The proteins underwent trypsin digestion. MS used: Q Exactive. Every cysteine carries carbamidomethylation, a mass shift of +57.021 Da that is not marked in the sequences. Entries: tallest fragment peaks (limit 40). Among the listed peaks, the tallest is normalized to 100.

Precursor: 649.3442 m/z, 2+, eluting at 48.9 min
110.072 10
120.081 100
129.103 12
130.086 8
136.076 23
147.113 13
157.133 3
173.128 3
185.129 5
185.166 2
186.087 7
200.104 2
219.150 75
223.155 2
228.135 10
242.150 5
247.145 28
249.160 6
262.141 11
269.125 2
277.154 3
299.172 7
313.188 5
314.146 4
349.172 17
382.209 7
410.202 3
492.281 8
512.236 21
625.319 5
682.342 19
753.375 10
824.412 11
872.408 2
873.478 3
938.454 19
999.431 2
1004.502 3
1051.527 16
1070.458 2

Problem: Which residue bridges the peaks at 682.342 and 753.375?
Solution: Between the peaks lies a gap of 71.033, matching alanine (A), for which the residue mass is 71.037.

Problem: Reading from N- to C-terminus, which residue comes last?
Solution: K, that is, lysine.

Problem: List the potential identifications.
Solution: FVINAAGLYSDK 99%

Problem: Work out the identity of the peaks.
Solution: 120.081 immonium F; 129.103 y1-H2O; 130.086 y1-NH3; 136.076 immonium Y; 147.113 y1; 186.087 internal NA; 200.104 internal AAG; 219.150 a2; 228.135 internal IN; 242.150 internal AGL; 247.145 b2; 249.160 internal LY-CO; 262.141 y2; 277.154 internal LY; 299.172 internal INA; 313.188 internal AAGL; 314.146 internal NAAG; 349.172 y3; 512.236 y4; 625.319 y5; 682.342 y6; 753.375 y7; 824.412 y8; 938.454 y9

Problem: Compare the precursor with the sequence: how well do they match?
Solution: Calculation gives m/z 649.3430, hence an error of +1.9 ppm.

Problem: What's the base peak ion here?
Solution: At m/z 120.081 the ion is immonium F, which denotes the immonium ion of phenylalanine.

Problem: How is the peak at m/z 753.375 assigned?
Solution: The peak at m/z 753.375 comes from y7, that is, the last 7 residues (AGLYSDK), charge 1+.